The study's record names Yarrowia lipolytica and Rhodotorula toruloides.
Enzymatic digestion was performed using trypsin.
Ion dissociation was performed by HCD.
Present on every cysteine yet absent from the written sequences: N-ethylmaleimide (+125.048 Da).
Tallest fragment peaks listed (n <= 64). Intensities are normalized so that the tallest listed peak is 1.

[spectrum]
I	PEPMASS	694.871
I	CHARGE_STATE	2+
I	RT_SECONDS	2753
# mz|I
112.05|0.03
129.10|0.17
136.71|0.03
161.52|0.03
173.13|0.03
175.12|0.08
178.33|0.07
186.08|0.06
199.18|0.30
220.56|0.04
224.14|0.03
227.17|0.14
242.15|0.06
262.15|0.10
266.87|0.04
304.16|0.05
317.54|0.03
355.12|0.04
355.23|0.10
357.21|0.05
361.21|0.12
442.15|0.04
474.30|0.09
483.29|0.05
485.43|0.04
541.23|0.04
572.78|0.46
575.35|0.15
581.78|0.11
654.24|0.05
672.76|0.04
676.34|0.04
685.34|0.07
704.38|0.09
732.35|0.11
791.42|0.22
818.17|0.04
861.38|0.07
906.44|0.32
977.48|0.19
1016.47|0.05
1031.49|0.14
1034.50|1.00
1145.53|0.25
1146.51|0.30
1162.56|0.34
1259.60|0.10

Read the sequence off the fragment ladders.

The precursor sits at m/z 694.871 with charge 2+, so the neutral mass is 1387.727 Da.

y series from the C-terminal end, starting value H2O + H+ (19.018):
y1 175.12: +156.10 = R
y2 262.15: +87.03 = S
y3 361.21: +99.06 = V
y4 474.30: +113.09 = L/I
y5 575.35: +101.05 = T
y6 704.38: +129.03 = E
y7 791.42: +87.04 = S
y8 906.44: +115.02 = D
y9 977.48: +71.04 = A
y10 1034.50: +57.02 = G
y11 1162.56: +128.06 = Q
Last y ion to whole peptide (MH+): 226.17 = a gap consistent with L/I + L/I

b series | from N-terminus | start H+ (1.007):
b2 227.17: +226.16 = a gap consistent with L/I + L/I
b3 355.23: +128.06 = Q
b? 483.29: +128.06 = a gap consistent with Q, or A + G
b? 685.34: +202.05 = a gap consistent with D + S

Reading, N- to C-terminus: <226.16>QGADSETLVSR (unresolved stretches are given as masses). Leu and Ile weigh the same, so both are written L.

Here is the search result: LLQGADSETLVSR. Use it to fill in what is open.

226.16: LL, 226.168 by calculation
Its calculated mass is 1387.731 Da, and the precursor gives 1387.727.

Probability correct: 99%
Assigned peaks: 1034.50 y10; 572.78 y11-H2O++; 1162.56 y11; 906.44 y8; 199.18 a2; 1145.53 y11-NH3; 791.42 y7; 977.48 y9; 575.35 y5; 227.17 b2; 361.21 y3; 581.78 y11++; 262.15 y2; 355.23 b3; 474.30 y4; 704.38 y6; 175.12 y1; 685.34 b7; 242.15 LQ internal; 186.08 QG internal; 483.29 b5
Likely co-fragmented peptide: KIDGLEGLEEER, 2+, precursor 694.36. Ions: 357.21 b3; 861.38 y7; 1031.49 y9; 1146.51 y10; 1259.60 y11